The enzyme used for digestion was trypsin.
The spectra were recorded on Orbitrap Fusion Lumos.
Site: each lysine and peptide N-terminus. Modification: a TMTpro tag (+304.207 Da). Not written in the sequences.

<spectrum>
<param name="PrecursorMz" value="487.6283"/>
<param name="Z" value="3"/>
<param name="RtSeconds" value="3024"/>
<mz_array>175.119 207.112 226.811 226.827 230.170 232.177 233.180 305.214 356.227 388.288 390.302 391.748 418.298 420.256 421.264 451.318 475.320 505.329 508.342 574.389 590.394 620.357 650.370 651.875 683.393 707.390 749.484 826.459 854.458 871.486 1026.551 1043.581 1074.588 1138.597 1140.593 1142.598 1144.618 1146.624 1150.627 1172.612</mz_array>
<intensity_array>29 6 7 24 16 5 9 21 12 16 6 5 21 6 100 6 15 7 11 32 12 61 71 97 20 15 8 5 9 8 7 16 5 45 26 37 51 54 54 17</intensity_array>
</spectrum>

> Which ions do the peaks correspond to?
175.119 (y1 +R), 421.264 (y4^2 +SFK), 1043.581 (y6 +SD), 418.298 (b1 +I), 505.329 (b2 +S), 620.357 (b3 +D), 707.390 (b4 +S), 854.458 (b5 +F), 590.394 (y2-17), 1026.551 (y6-17), 390.302 (a1), 826.459 (a5), 305.214 (cleaved tag)

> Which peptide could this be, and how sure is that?
ISDSFKR, probability 99%

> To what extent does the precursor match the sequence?
A theoretical m/z of 487.6287 puts the error at -0.9 ppm.

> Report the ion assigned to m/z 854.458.
The annotation at m/z 854.458 is b5, which stands for the first 5 residues (ISDSF), charge 1+.